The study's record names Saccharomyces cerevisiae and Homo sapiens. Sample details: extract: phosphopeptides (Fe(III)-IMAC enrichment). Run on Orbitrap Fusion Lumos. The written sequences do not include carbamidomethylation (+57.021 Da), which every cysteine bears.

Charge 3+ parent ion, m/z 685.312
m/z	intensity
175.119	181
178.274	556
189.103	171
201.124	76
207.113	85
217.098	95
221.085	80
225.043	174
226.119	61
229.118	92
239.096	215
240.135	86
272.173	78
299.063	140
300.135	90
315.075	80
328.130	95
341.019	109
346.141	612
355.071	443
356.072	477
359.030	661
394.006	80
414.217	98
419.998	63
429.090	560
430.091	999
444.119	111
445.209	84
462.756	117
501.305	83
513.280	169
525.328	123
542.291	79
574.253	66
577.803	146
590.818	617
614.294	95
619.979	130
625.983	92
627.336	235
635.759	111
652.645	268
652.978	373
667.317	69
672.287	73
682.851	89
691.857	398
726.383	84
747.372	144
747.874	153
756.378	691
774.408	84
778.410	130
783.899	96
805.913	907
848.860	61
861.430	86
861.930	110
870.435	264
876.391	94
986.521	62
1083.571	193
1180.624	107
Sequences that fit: {"S(ph)FEVEEVETPNSTPPRR": 0.99}
Mods: phosphorylation on S1
Formula: C84H133N24O34P
Monoisotopic mass: 2052.9154 Da
Matched intensity: 37%
Bond coverage: 10 of 16
Residues whose order the peaks leave open: S1-F2, P10-T13, P14-R16
Fragment matches: 175.119 -> y1; 525.328 -> y4; 462.756 -> y8²⁺; 513.280 -> y9²⁺; 577.803 -> y10²⁺; 627.336 -> y11²⁺; 691.857 -> y12²⁺; 756.378 -> y13²⁺; 805.913 -> y14²⁺; 870.435 -> y15²⁺; 315.075 -> b2; 444.119 -> b3; 682.851 -> y12-H2O²⁺; 747.372 -> y13-H2O²⁺; 861.430 -> y15-H2O²⁺; 217.098 -> b2-H3PO4; 346.141 -> b3-H3PO4; 445.209 -> b4-H3PO4; 574.253 -> b5-H3PO4; 747.874 -> y13-H2O²⁺ M+1; 861.930 -> y15-H2O²⁺ M+1